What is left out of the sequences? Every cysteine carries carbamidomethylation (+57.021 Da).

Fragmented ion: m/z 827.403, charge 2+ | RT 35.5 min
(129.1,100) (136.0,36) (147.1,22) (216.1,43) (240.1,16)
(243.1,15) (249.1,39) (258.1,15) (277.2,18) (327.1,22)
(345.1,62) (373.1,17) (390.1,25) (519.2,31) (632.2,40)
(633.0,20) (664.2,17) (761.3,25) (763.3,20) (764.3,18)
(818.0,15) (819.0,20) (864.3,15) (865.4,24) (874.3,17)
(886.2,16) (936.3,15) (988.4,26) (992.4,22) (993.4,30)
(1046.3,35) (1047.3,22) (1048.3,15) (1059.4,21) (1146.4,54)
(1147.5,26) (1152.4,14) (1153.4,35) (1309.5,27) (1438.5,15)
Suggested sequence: SKEYSANLEIENEK (99%)
Modified residues: none | Calculated monoisotopic mass: 1652.7893 Da | Cleavages seen: 11 of 13 | Protein: Uncharacterized protein (A0A913XQA7) | Position in protein: 1583-1596 | Neutral mass: 1652.791 Da
Annotation: [(147.1, "y1"), (390.1, "y3"), (519.2, "y4"), (632.2, "y5"), (761.3, "y6"), (874.3, "y7"), (988.4, "y8"), (1059.4, "y9"), (1146.4, "y10"), (1309.5, "y11"), (1438.5, "y12"), (216.1, "b2"), (345.1, "b3"), (129.1, "y1-H2O"), (258.1, "y2-H2O"), (373.1, "y3-NH3"), (327.1, "b3-H2O"), (763.3, "b7-NH3"), (136.0, "immonium Y"), (633.0, "y5 iso1"), (1147.5, "y10 iso1")]

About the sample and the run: Sample organism: Exaiptasia diaphana. Experimental condition: material: host tissue fraction (symbionts removed). Peptides were produced with trypsin as the protease. Acquired on Orbitrap Fusion Lumos with HCD. Fragment m/z values are accurate only to about 0.5.